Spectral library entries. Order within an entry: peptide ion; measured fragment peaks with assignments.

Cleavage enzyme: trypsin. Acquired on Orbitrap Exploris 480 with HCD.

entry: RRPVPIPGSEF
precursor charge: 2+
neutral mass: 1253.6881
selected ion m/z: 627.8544
# m/z, I(rel), label
120.081, 0.069, imm. F
129.102, 0.035, 
136.076, 0.069, 
141.102, 0.027, 
166.087, 0.047, y1
169.097, 0.212, 
193.098, 0.026, 
200.140, 0.093, 
201.124, 0.028, 
213.087, 0.051, 
217.083, 0.045, 
228.134, 0.119, 
229.118, 0.030, 
233.149, 0.099, 
242.114, 0.038, int. PGS
246.146, 0.034, 
254.187, 0.040, 
271.188, 0.035, 
277.118, 0.056, y2-H2O
282.181, 0.359, 
313.211, 0.066, b2
325.189, 0.084, 
326.171, 0.100, 
331.141, 0.026, 
346.241, 0.065, 
353.145, 0.037, 
360.237, 0.075, b6(2+)
371.157, 0.105, int. PGSE
379.198, 0.046, 
383.234, 0.027, 
389.169, 0.026, 
396.224, 0.178, 
401.240, 1.000, 
408.764, 0.033, b7(2+)
437.275, 0.034, b8(2+)
441.196, 0.048, 
458.225, 0.441, 
466.793, 0.038, 
468.281, 0.033, 
472.276, 0.073, b9-NH3(2+)
480.793, 0.043, b9(2+)
481.312, 0.084, 
492.305, 0.076, b4-NH3
496.277, 0.034, 
509.314, 0.145, 
514.322, 0.026, 
518.226, 0.037, y5-H2O
531.316, 0.109, 
536.236, 0.500, y5
545.313, 0.248, b10(2+)
554.318, 0.668, 
618.852, 0.086, p-H2O(2+)
619.343, 0.194, p-NH3(2+)
674.444, 0.100, 
686.307, 0.027, 
691.474, 0.070, a6
702.443, 0.332, b6-NH3
719.468, 0.181, b6
746.376, 0.033, y7
942.509, 0.033, 
943.535, 0.040, 
980.418, 0.029, 
1195.651, 0.057, 
1196.650, 0.057, 
//
Conf.: firm

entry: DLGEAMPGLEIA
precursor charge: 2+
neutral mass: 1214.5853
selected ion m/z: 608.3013
# m/z, I(rel), label
102.055, 0.208, imm. E
120.081, 0.068, 
129.102, 0.079, 
155.082, 0.081, int. PG
166.087, 0.041, 
187.072, 0.099, int. GE
197.129, 0.051, 
201.087, 0.042, int. EA
201.124, 0.653, a2
201.145, 0.051, 
203.139, 0.399, y2
215.138, 0.163, int. LE-CO
225.124, 0.053, int. LE-H2O
229.119, 0.316, b2
230.119, 0.058, 
231.117, 0.055, 
240.171, 0.038, 
243.134, 0.142, int. LE
249.122, 0.046, 
258.109, 0.247, int. GEA
263.138, 0.147, 
268.166, 0.122, int. PGL
279.135, 0.059, 
286.140, 0.108, b3
300.156, 0.062, int. LGE
314.170, 0.042, y3-H2O
318.113, 0.059, 
342.202, 0.048, 
343.206, 0.063, 
351.203, 0.062, 
369.213, 0.104, 
371.196, 0.046, int. LGEA
379.199, 0.068, 
383.194, 0.039, 
387.187, 0.050, a4
397.210, 1.000, int. PGLE
399.202, 0.039, 
415.181, 0.133, b4
420.704, 0.042, 
453.200, 0.087, 
469.230, 0.088, 
469.728, 0.203, 
482.297, 0.076, 
486.224, 0.261, b5
510.293, 0.296, int. PGLEI
512.234, 0.081, 
524.234, 0.071, 
528.249, 0.091, 
541.261, 0.119, 
581.335, 0.046, y6-H2O
589.263, 0.065, a6
599.347, 0.629, y6
617.263, 0.320, b6
730.381, 0.058, y7
753.377, 0.050, 
771.336, 0.200, b8
785.360, 0.089, 
811.387, 0.055, 
841.394, 0.055, 
882.422, 0.138, 
884.423, 0.190, b9
937.457, 0.080, 
995.457, 0.061, b10-H2O
1013.461, 0.275, b10
//
Conf.: firm

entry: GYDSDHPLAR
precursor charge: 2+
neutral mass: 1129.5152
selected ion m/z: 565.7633
# m/z, I(rel), label
110.071, 0.150, imm. H
129.102, 0.073, 
136.076, 0.643, imm. Y
173.129, 0.067, 
175.119, 0.130, y1
181.097, 0.206, 
187.108, 0.157, 
193.097, 0.656, a2
221.092, 0.194, b2
246.156, 0.085, y2
264.135, 0.041, 
275.103, 0.065, 
279.097, 0.044, int. YD
292.129, 0.152, 
297.179, 0.166, y5(2+)
336.119, 0.140, b3
340.125, 0.035, int. SDH
343.210, 0.148, 
354.693, 0.040, y6(2+)
359.239, 0.049, y3
389.202, 0.048, y7-H2O(2+)
398.209, 0.172, y7(2+)
407.154, 0.054, 
419.718, 0.051, 
439.268, 0.035, y4-NH3
446.718, 0.035, y8-H2O(2+)
455.152, 0.036, int. DSDH
455.723, 0.319, y8(2+)
456.294, 1.000, y4
472.226, 0.045, 
474.739, 0.136, 
475.234, 0.186, 
480.269, 0.170, 
483.744, 0.091, 
528.248, 0.039, y9-H2O(2+)
529.757, 0.040, 
536.196, 0.036, 
537.260, 0.111, y9(2+)
542.247, 0.035, 
547.759, 0.241, 
556.273, 0.045, 
556.760, 0.199, p-H2O(2+)
593.353, 0.644, y5
647.242, 0.174, a6
657.225, 0.037, b6-H2O
675.238, 0.235, b6
700.362, 0.106, 
708.379, 0.169, y6
722.399, 0.079, 
723.397, 0.132, 
787.343, 0.035, 
795.413, 0.279, y7
801.406, 0.059, 
837.421, 0.250, 
838.426, 0.647, 
885.363, 0.045, 
892.434, 0.046, y8-H2O
893.416, 0.038, y8-NH3
910.439, 0.514, y8
930.519, 0.042, 
943.447, 0.133, 
949.457, 0.075, 
956.412, 0.038, b9
966.487, 0.083, 
//
Conf.: firm